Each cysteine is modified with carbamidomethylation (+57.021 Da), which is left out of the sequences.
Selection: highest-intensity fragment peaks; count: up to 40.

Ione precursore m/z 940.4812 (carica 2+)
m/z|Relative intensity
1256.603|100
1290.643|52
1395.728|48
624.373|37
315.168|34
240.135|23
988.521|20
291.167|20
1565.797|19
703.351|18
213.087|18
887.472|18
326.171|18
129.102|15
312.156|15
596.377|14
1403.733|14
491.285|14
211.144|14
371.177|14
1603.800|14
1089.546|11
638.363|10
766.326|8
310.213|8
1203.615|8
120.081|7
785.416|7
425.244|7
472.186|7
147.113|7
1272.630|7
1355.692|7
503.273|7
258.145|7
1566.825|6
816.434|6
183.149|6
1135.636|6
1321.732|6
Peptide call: KADPLVPNMEFFSIGSK
Probability correct: 99%
Mods: none
Backbone bonds with an ion: 8 of 16
Protein match: Centromere protein I-like (LOC113493137, A0A7E5VES4)
Protein's organism: Trichoplusia ni
Interpreted peaks:
Imm-F 120.081
y1-H2O 129.102
y1 147.113
SIG-H2O internal 240.135
SIG internal 258.145
y3 291.167
PLV internal 310.213
b3 315.168
DPL internal 326.171
DPLV internal 425.244
PNME internal 472.186
y5 491.285
a6 596.377
b6 624.373
y6 638.363
PNMEFF internal 766.326
y7 785.416
y11 1256.603
y12 1355.692
y14 1565.797

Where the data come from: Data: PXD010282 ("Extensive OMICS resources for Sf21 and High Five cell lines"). The study's record names Spodoptera frugiperda and Trichoplusia ni. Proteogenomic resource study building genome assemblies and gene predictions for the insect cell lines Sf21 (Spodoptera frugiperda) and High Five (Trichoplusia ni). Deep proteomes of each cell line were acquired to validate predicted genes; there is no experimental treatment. Sample details: strain: High Five; material: cells; extract: tryptic peptides, high pH reversed-phase prefractionated; method: MaxQuant Andromeda peak list, HCD FTMS. Enzyme: trypsin. Fragment m/z values are singly charged equivalents where a charge could be assigned, and as recorded otherwise.